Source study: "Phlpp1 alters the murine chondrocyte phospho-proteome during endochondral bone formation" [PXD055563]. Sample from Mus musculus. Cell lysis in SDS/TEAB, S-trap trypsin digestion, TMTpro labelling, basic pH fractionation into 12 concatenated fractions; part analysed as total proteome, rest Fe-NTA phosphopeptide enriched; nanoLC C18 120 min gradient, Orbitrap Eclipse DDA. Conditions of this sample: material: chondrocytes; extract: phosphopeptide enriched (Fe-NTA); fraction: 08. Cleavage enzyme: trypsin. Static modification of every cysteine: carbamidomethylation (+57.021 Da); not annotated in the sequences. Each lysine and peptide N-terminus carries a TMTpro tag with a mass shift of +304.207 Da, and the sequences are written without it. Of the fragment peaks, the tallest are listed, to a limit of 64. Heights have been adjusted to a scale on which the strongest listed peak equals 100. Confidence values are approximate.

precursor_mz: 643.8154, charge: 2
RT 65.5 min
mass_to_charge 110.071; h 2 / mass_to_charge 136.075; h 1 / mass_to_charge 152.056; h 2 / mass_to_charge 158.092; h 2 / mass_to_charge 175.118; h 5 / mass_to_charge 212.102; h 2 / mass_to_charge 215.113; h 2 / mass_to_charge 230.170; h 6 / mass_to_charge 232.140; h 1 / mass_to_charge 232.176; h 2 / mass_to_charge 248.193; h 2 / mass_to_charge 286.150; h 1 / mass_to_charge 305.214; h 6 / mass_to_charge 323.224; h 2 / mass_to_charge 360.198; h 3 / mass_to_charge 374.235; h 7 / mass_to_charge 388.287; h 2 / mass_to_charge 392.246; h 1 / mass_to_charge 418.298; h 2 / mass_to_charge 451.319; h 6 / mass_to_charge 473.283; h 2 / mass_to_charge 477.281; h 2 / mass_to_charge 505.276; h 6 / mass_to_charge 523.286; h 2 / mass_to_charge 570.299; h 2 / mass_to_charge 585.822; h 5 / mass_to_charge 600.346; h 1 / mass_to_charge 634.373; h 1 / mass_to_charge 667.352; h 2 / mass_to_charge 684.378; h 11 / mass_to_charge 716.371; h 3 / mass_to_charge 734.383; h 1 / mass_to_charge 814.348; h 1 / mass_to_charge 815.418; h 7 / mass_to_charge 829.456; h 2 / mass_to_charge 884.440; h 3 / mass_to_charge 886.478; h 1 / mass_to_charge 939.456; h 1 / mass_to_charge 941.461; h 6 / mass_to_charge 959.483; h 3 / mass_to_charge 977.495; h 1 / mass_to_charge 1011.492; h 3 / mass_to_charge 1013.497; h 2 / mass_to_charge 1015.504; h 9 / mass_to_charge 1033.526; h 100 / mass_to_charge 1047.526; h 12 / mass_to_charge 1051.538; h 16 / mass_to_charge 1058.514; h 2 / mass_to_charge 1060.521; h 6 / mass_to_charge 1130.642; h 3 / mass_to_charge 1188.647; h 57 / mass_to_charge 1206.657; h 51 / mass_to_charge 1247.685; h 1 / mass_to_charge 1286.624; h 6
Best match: S(ph)MPNLGAGR
Match probability: 90%
Precursor error: -0.9 ppm
Backbone bonds with an ion: 6 of 8
Taxon: Mus musculus
Order not shown by the fragments: P3-N4, G6-A7
Interpreted peaks:
y1-NH3: 158.09
y1: 175.12
y2-NH3: 215.11
y2: 232.14
y3-NH3: 286.15
cleaved tag: 305.21
y4: 360.20
y5: 473.28
b2-H3PO4: 505.28
y6-NH3: 570.30
y7-NH3: 667.35
y7: 684.38
b4-H3PO4: 716.37
b4: 814.35
y8: 815.42
b5-H3PO4: 829.46
b6-H3PO4: 886.48
precursor: 1286.62